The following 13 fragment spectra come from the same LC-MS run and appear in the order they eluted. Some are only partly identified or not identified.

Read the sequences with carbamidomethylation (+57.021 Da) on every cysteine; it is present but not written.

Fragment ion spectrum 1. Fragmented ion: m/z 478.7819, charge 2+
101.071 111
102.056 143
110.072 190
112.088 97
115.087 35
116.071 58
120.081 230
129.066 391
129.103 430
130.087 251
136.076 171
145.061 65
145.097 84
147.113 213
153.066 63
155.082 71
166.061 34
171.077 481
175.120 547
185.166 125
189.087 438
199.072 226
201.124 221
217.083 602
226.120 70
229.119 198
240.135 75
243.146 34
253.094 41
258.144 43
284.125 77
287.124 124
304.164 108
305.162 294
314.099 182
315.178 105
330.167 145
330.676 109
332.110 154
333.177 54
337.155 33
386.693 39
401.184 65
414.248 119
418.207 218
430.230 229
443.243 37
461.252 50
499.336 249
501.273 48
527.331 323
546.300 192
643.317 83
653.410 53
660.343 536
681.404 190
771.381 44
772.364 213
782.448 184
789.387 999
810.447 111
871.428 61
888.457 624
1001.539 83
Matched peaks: {"147.113": "y1 +K", "333.177": "y3 +GE", "430.230": "y4 +P", "414.248": "b4", "527.331": "b5 +L", "681.404": "b7 +PG", "810.447": "b8 +E", "129.103": "y1-H2O", "130.087": "y1-NH3", "258.144": "y2-H2O", "782.448": "y8-H2O", "499.336": "a5", "653.410": "a7", "102.056": "E immonium", "112.088": "R-NH3 immonium"}
Best hit: RVTGLPGEK
Posterior probability: 0.90
Precursor mass error: +4.4 ppm
Protein: Signal peptidase I (HMPREF9195_00107, A0AA87NSA9)
Probable co-eluting peptide: TDTDLVENKNER (3+, m/z 478.57): y1 175.120, b2 217.083, y2 304.164, y3 418.207, y4 546.300, y5 660.343, y6 789.387, y7 888.457, y8 1001.539

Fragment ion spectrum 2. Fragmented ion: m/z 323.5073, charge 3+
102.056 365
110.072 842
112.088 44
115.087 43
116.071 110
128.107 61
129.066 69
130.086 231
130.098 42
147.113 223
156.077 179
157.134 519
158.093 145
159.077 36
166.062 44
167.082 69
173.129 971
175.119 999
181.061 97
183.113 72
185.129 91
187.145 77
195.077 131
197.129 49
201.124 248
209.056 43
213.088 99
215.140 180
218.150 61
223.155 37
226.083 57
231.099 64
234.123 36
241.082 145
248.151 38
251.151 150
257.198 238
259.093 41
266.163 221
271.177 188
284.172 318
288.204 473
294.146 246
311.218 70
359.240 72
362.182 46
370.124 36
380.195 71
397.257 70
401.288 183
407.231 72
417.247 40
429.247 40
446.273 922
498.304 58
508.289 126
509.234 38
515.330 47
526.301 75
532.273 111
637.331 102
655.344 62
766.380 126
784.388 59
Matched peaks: {"147.113": "y1 +K", "284.172": "y2 +H", "397.257": "y3 +L", "526.301": "y4 +E", "655.344": "y5 +E", "784.388": "y6 +E", "185.129": "b2 +AL", "130.086": "y1-NH3", "266.163": "y2-H2O", "508.289": "y4-H2O", "637.331": "y5-H2O", "766.380": "y6-H2O", "157.134": "a2", "362.182": "internal ELH-H2O", "380.195": "internal ELH", "509.234": "internal EELH", "102.056": "E immonium", "110.072": "H immonium"}
Best hit: ALEEELHK
Posterior probability: 0.99
Precursor mass error: +2.7 ppm
Protein: Selenium-dependent molybdenum hydroxylase 1 (HMPREF9195_00863, A0AA87NTT9)

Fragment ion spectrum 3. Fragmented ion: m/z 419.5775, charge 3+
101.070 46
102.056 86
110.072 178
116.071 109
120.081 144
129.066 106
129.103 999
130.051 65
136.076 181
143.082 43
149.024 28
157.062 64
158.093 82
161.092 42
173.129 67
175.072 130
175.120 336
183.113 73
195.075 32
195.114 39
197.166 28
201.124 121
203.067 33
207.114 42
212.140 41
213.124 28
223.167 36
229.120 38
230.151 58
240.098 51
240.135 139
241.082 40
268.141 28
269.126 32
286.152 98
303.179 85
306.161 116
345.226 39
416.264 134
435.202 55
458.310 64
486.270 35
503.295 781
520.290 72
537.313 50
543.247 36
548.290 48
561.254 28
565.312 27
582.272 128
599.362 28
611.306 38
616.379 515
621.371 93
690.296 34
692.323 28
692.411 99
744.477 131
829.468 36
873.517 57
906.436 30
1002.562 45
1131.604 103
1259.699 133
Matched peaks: {"175.120": "y1 +R", "345.226": "y3 +GI", "458.310": "y4 +L", "621.371": "y5 +Y", "692.411": "y6 +A", "829.468": "y7 +H", "565.312": "b5", "158.093": "y1-NH3", "548.290": "b5-NH3", "537.313": "a5", "102.056": "E immonium", "110.072": "H immonium", "136.076": "Y immonium"}
Best hit: KIEGHAYLGIR
Posterior probability: 0.99
Precursor mass error: +5.5 ppm
Protein: Pyruvate, phosphate dikinase (HMPREF9195_01616, A0AA87NSD1)
Probable co-eluting peptide: LDSTKEEEKLSLQR (4+, m/z 419.73): b2 229.120, y2 303.179, y3 416.264, y4 503.295, y5 616.379, y6 744.477, y7 873.517, y8 1002.562, y9 1131.604, y10 1259.699

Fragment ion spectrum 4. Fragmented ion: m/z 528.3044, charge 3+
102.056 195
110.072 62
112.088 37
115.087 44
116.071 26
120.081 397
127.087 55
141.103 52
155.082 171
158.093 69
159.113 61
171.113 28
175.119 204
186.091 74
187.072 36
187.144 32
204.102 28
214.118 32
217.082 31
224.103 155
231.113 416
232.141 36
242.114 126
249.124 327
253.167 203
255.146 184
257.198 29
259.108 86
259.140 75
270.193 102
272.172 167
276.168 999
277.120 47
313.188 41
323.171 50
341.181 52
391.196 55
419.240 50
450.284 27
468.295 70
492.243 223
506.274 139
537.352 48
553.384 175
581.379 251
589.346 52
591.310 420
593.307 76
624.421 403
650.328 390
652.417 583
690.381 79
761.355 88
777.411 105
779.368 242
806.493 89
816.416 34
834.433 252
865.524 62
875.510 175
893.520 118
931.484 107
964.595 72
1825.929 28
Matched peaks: {"175.119": "y1 +R", "276.168": "y2 +T", "391.196": "y3 +D", "492.243": "y4 +T", "591.310": "y5 +V", "690.381": "y6 +V", "777.411": "y7 +S", "834.433": "y8 +G", "931.484": "y9 +P", "270.193": "b2 +IR", "468.295": "b4 +PT", "581.379": "b5 +L", "652.417": "b6 +A", "806.493": "b8 +PG", "893.520": "b9 +S", "158.093": "y1-NH3", "259.140": "y2-NH3", "816.416": "y8-H2O", "253.167": "b2-NH3", "127.087": "b2-NH3²⁺", "450.284": "b4-H2O", "875.510": "b9-H2O", "553.384": "a5", "624.421": "a6", "865.524": "a9", "155.082": "internal PG", "217.082": "internal TD", "224.103": "internal PGS-H2O", "242.114": "internal PGS", "341.181": "internal PGSV", "112.088": "R-NH3 immonium"}
Best hit: IRPTLAPGSVVTDTR
Posterior probability: 0.99
Precursor mass error: +4.7 ppm
Protein: Butyryl-CoA:acetate CoA-transferase (HMPREF9195_00256, A0AA87TFH0)
Probable co-eluting peptide: EFEGSSFPR (2+, m/z 528.25): y2 272.172, b2 277.120, y3 419.240, y4 506.274, y5 593.307, y6 650.328, y7 779.368

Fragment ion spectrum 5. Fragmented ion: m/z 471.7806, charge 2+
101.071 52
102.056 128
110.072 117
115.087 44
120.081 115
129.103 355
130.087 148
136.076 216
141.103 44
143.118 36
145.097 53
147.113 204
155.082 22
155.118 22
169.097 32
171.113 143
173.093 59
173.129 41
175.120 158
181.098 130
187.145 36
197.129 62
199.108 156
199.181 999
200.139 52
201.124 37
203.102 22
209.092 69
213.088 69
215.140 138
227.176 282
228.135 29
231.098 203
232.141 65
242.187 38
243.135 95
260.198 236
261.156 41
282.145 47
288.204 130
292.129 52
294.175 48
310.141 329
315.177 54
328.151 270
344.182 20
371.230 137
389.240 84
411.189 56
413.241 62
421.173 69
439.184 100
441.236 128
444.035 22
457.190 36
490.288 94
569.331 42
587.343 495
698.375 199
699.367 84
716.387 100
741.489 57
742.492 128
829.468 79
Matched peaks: {"147.113": "y1 +K", "260.198": "y2 +L", "389.240": "y3 +E", "490.288": "y4 +T", "587.343": "y5 +P", "294.175": "y5²⁺", "716.387": "y6 +E", "829.468": "y7 +L", "227.176": "b2 +LL", "129.103": "y1-H2O", "130.087": "y1-NH3", "242.187": "y2-H2O", "371.230": "y3-H2O", "569.331": "y5-H2O", "698.375": "y6-H2O", "199.181": "a2", "171.113": "internal PT-CO", "181.098": "internal PT-H2O", "199.108": "internal PT", "203.102": "internal TE-CO", "213.088": "internal TE-H2O", "215.140": "internal LE-CO", "231.098": "internal TE", "243.135": "internal LE", "310.141": "internal EPT-H2O", "328.151": "internal EPT", "344.182": "internal TEL", "441.236": "internal LEPT", "102.056": "E immonium"}
Best hit: LLEPTELK
Posterior probability: 0.99
Precursor mass error: +3.5 ppm
Protein: Methionine--tRNA ligase (metG, A0AA87NRE7)

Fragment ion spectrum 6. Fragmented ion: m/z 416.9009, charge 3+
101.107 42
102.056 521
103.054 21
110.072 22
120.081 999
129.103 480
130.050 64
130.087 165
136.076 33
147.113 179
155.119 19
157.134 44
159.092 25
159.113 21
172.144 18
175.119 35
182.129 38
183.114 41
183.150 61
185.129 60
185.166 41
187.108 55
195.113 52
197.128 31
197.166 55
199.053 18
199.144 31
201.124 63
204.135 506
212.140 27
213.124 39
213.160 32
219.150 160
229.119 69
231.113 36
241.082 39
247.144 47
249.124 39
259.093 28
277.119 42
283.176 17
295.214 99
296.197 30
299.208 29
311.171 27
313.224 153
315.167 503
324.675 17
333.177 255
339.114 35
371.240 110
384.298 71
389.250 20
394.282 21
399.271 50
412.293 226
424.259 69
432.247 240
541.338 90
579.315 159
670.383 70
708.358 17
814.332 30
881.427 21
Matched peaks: {"147.113": "y1 +K", "204.135": "y2 +G", "333.177": "y3 +E", "432.247": "y4 +V", "579.315": "y5 +F", "708.358": "y6 +E", "313.224": "b3 +KAL", "412.293": "b4 +V", "541.338": "b5 +E", "670.383": "b6 +E", "129.103": "y1-H2O", "130.087": "y1-NH3", "187.108": "y2-NH3", "315.167": "y3-H2O", "182.129": "b2-H2O", "183.114": "b2-NH3", "295.214": "b3-H2O", "296.197": "b3-NH3", "394.282": "b4-H2O", "101.107": "a1", "172.144": "a2", "384.298": "a4", "157.134": "internal AL-CO", "185.129": "internal AL", "185.166": "internal LV-CO", "201.124": "internal VE-CO", "213.160": "internal LV", "219.150": "internal FV-CO", "229.119": "internal VE", "241.082": "internal EE-H2O", "247.144": "internal FV", "249.124": "internal EF-CO", "259.093": "internal EE", "277.119": "internal EF", "102.056": "E immonium", "120.081": "F immonium"}
Best hit: KALVEEFVEGK
Posterior probability: 0.99
Precursor mass error: +3.8 ppm
Protein: ATP-grasp domain-containing protein (HMPREF9195_00278, A0AA87NN07)

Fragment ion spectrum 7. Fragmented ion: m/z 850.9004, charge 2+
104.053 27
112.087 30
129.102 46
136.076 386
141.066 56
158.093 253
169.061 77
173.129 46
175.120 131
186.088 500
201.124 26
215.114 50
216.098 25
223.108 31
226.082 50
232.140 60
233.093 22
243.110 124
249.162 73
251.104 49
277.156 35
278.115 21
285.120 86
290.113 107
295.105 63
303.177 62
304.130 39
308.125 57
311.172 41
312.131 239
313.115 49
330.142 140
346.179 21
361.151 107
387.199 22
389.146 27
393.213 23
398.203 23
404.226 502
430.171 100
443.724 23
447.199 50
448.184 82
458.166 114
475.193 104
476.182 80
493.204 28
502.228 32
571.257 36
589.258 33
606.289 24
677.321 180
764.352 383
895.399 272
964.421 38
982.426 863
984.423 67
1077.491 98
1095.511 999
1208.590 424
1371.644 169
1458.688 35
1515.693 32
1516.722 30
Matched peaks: {"175.120": "y1 +R", "232.140": "y2 +G", "303.177": "y3 +A", "404.226": "y4 +T", "677.321": "y7 +GTD", "764.352": "y8 +S", "895.399": "y9 +M", "982.426": "y10 +S", "1095.511": "y11 +L", "1208.590": "y12 +I", "1371.644": "y13 +Y", "1458.688": "y14 +S", "1515.693": "y15 +G", "186.088": "b2 +NA", "243.110": "b3 +G", "330.142": "b4 +S", "493.204": "b5 +Y", "606.289": "b6 +I", "387.199": "y4-NH3", "502.228": "y5-NH3", "964.421": "y10-H2O", "1077.491": "y11-H2O", "169.061": "b2-NH3", "226.082": "b3-NH3", "312.131": "b4-H2O", "313.115": "b4-NH3", "475.193": "b5-H2O", "476.182": "b5-NH3", "589.258": "b6-NH3", "158.093": "a2", "215.114": "a3", "173.129": "internal LS-CO", "201.124": "internal LS", "216.098": "internal AGS", "223.108": "internal SY-CO", "233.093": "internal SY-H2O", "249.162": "internal YI-CO", "251.104": "internal SY", "277.156": "internal YI", "290.113": "internal GSY-H2O", "308.125": "internal GSY", "104.053": "M immonium", "112.087": "R-NH3 immonium", "136.076": "Y immonium"}
Best hit: NAGSYILSMSGTDTAGR
Posterior probability: 0.99
Precursor mass error: +1.6 ppm
Protein: Alpha-2-macroglobulin domain-containing protein (HMPREF9195_01660, A0AA87NR55)

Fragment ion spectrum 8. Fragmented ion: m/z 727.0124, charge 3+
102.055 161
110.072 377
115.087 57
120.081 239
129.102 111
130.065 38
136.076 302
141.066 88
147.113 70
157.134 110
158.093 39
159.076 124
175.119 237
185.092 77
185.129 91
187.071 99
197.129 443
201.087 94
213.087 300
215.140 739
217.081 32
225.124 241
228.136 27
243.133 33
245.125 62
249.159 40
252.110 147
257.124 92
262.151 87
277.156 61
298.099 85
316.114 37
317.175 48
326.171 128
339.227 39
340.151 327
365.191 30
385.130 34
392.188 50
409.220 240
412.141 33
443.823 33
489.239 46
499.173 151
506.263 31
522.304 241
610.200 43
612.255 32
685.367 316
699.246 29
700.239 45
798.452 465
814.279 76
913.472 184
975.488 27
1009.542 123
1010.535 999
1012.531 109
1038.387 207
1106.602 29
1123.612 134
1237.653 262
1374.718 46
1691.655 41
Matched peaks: {"175.119": "y1 +R", "262.151": "y2 +S", "409.220": "y3 +F", "522.304": "y4 +L", "685.367": "y5 +Y", "798.452": "y6 +L", "913.472": "y7 +D", "1010.535": "y8 +P", "1123.612": "y9 +L", "1237.653": "y10 +N", "1374.718": "y11 +H", "243.133": "b2 +EL", "158.093": "y1-NH3", "245.125": "y2-NH3", "225.124": "b2-H2O", "340.151": "b3-H2O", "1038.387": "b9-H2O", "102.055": "a1", "215.140": "a2", "159.076": "internal DA-CO", "185.092": "internal PD-CO", "187.071": "internal DA", "201.087": "internal AE", "213.087": "internal PD", "217.081": "internal ES", "228.136": "internal NL", "249.159": "internal LY-CO", "252.110": "internal HN", "277.156": "internal LY", "298.099": "internal CH", "316.114": "internal DAE", "326.171": "internal LPD", "365.191": "internal HNL", "385.130": "internal SCH", "412.141": "internal CHN", "499.173": "internal SCHN", "110.072": "H immonium", "120.081": "F immonium", "136.076": "Y immonium"}
Best hit: ELDAESCHNLPDLYLFSR
Posterior probability: 0.99
Precursor mass error: +4.7 ppm
Protein: Late competence development protein ComFB (HMPREF9195_02176, A0AA87NK69)

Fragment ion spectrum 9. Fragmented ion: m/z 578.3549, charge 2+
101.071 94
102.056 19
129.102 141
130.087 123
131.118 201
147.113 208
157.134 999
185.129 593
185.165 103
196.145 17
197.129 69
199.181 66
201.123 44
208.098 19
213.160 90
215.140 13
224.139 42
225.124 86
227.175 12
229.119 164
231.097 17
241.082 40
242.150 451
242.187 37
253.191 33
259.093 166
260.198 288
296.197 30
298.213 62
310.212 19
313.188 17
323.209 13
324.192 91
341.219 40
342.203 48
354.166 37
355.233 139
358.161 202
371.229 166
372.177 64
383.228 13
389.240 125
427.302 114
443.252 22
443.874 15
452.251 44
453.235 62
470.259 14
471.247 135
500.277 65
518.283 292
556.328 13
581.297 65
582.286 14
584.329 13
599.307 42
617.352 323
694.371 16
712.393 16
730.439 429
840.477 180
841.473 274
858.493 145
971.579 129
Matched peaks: {"147.113": "y1 +K", "260.198": "y2 +L", "389.240": "y3 +E", "518.283": "y4 +E", "617.352": "y5 +V", "730.439": "y6 +L", "858.493": "y7 +Q", "971.579": "y8 +L", "185.129": "b2 +AL", "298.213": "b3 +L", "129.102": "y1-H2O", "130.087": "y1-NH3", "242.187": "y2-H2O", "371.229": "y3-H2O", "500.277": "y4-H2O", "840.477": "y7-H2O", "841.473": "y7-NH3", "157.134": "a2", "185.165": "internal LV-CO", "199.181": "internal LL-CO", "201.123": "internal VE-CO", "213.160": "internal LV", "227.175": "internal LL", "229.119": "internal VE", "231.097": "internal EE-CO", "241.082": "internal EE-H2O", "242.150": "internal LQ", "259.093": "internal EE", "324.192": "internal LVE-H2O", "341.219": "internal QLV", "342.203": "internal LVE", "354.166": "internal EEL-H2O", "355.233": "internal LLQ", "358.161": "internal VEE", "372.177": "internal EEL", "470.259": "internal QLVE", "471.247": "internal LVEE", "101.071": "Q immonium", "102.056": "E immonium"}
Best hit: ALLQLVEELK
Posterior probability: 0.99
Precursor mass error: +3.6 ppm
Protein: Lipoprotein (HMPREF9195_01508, A0AA87NQS1)

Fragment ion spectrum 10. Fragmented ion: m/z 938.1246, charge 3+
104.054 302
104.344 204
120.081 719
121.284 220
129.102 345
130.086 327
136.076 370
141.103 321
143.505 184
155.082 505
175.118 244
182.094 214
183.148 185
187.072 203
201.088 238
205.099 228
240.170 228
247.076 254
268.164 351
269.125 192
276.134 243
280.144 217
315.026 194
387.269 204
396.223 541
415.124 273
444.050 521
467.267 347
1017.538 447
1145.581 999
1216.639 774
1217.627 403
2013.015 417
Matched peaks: {"175.118": "y1 +R", "387.269": "y3 +VL", "1017.538": "y9", "1145.581": "y11 +GA", "1216.639": "y12 +A", "205.099": "b2 +FG", "276.134": "b3 +A", "104.054": "M immonium", "120.081": "F immonium"}
Best hit: FGAMM[Oxidation]LAQDKADAMVAGAENTTANVLR
Posterior probability: 0.35
Runners-up: FGAMMLAQDKADAM[Oxidation]VAGAENTTANVLR (0.35); FGAM[Oxidation]MLAQDKADAMVAGAENTTANVLR (0.20)
Localization is not certain.
Protein: Phosphate acetyltransferase (HMPREF9195_00377, A0AA87NUD3)

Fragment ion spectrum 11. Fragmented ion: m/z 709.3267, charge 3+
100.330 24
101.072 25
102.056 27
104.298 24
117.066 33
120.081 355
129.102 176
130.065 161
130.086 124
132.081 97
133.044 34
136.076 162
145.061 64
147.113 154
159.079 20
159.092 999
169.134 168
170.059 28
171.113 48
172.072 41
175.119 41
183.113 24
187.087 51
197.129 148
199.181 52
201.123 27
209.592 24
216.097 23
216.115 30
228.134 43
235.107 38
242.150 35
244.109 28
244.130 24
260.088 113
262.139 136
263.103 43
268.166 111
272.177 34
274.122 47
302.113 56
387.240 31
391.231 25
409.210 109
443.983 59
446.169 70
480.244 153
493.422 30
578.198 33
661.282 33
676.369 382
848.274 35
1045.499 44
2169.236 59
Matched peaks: {"147.113": "y1 +K", "262.139": "y2 +D", "409.210": "y3 +F", "480.244": "y4 +A", "676.369": "y6 +PV", "145.061": "b2 +SG", "260.088": "b3 +D", "446.169": "b4 +W", "129.102": "y1-H2O", "130.086": "y1-NH3", "244.130": "y2-H2O", "1045.499": "y10-NH3", "117.066": "a2", "169.134": "internal PV-CO", "171.113": "internal VA", "172.072": "internal GN", "197.129": "internal PV", "216.097": "internal NT", "216.115": "internal GW-CO", "235.107": "internal DF-CO", "244.109": "internal GW", "263.103": "internal DF", "268.166": "internal PVA", "274.122": "internal DW-CO", "302.113": "internal DW", "120.081": "F immonium", "159.092": "W immonium"}
Best hit: SGDWLDFGWGNNTPVAFDK
Posterior probability: 0.90
Precursor mass error: +2.0 ppm
Protein: Butyryl-CoA:acetate CoA-transferase (HMPREF9195_00256, A0AA87TFH0)

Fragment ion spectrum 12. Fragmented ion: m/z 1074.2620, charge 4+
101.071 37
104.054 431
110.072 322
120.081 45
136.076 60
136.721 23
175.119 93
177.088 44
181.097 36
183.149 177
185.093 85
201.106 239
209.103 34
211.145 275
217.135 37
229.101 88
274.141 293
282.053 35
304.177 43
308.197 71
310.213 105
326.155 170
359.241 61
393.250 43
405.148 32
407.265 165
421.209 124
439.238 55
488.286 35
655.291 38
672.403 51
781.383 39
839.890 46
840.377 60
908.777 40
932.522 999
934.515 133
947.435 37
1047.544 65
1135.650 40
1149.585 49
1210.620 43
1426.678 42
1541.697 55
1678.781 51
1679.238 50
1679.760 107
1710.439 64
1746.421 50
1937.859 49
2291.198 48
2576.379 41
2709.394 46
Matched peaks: {"175.119": "y1 +R", "359.241": "y3 +AI", "488.286": "y4 +E", "672.403": "y6 +AL", "932.522": "y8 +PY", "1047.544": "y9 +D", "1426.678": "y12 +DYT", "1541.697": "y13 +D", "1678.781": "y14 +H", "839.890": "y14²⁺", "1937.859": "y17 +STA", "229.101": "b2 +MP", "326.155": "b3 +P", "439.238": "b4 +L", "201.106": "a2", "183.149": "internal PL-CO", "209.103": "internal HA", "211.145": "internal PL", "308.197": "internal PPL", "310.213": "internal PLV", "407.265": "internal PPLV", "421.209": "internal AYVS", "101.071": "Q immonium", "104.054": "M immonium", "110.072": "H immonium", "136.076": "Y immonium"}
Best hit: MPPLVTAQTGMDVMTHAIEAYVSTAHDDYTDPYALEAIR
Posterior probability: 0.90
Precursor mass error: +2.8 ppm
Protein: Alcohol dehydrogenase iron-type/glycerol dehydrogenase GldA domain-containing protein (HMPREF9195_01532, A0AA87TG55)

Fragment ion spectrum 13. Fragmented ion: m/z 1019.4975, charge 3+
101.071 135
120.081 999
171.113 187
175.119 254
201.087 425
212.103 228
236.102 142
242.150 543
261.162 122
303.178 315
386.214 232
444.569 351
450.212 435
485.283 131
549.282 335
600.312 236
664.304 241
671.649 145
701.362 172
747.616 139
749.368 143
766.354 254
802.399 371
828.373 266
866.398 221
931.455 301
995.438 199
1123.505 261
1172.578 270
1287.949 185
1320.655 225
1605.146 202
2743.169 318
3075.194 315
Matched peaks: {"175.119": "y1 +R", "303.178": "y2 +Q", "450.212": "y3 +M[Oxidation]", "549.282": "y4 +V", "664.304": "y5 +D", "866.398": "y7 +TT", "995.438": "y8 +E", "1123.505": "y9 +Q", "828.373": "b9", "386.214": "y3-CH4SO", "485.283": "y4-CH4SO", "600.312": "y5-CH4SO", "701.362": "y6-CH4SO", "802.399": "y7-CH4SO", "212.103": "b3-H2O", "171.113": "internal GI", "201.087": "internal AE", "242.150": "internal IQ", "261.162": "internal FI", "101.071": "Q immonium", "120.081": "F immonium"}
Best hit: ASANAQDGISFIQVAEAFLQETTDVM[Oxidation]QR
Posterior probability: 0.90
Precursor mass error: +4.9 ppm
Protein: Flagellin (HMPREF9195_01236, A0AA87NQR5)

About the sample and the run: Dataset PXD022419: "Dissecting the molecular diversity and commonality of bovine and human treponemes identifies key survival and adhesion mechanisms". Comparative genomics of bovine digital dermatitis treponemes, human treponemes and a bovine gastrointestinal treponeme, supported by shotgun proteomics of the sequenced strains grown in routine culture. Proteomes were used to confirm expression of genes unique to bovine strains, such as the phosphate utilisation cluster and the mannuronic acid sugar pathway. Conditions of this sample: material: cell pellet. Peptides were produced with trypsin as the protease. Recorded on Q Exactive.